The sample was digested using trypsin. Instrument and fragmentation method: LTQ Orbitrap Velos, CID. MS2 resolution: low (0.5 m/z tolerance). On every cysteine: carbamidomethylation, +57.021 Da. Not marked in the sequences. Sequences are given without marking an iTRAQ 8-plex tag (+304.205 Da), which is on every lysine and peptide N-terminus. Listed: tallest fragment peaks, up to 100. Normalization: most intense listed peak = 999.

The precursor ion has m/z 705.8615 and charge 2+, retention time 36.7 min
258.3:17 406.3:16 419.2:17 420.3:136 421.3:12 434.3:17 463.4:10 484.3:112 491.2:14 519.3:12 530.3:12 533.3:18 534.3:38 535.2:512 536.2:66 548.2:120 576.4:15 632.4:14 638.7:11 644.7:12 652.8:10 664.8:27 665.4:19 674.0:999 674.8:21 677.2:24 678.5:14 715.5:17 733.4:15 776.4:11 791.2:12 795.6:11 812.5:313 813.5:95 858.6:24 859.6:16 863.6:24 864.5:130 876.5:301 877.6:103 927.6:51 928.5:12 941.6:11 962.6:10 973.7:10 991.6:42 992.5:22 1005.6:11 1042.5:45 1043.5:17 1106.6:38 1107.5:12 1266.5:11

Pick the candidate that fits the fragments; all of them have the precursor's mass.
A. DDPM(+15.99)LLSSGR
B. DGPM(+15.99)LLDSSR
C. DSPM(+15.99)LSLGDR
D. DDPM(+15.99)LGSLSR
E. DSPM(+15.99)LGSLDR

A, that is, DDPM(+15.99)LLSSGR.

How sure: 0.99
Fragment annotation: b2+ = 535.2, y8+ = 876.5, b1+ = 420.3, a5+ = 864.5, y8+ 13C = 877.6, b2+ 13C = 536.2, y9+ = 991.6, y8-H2O+ = 858.6, y9+ 13C = 992.5, b1+ 13C = 421.3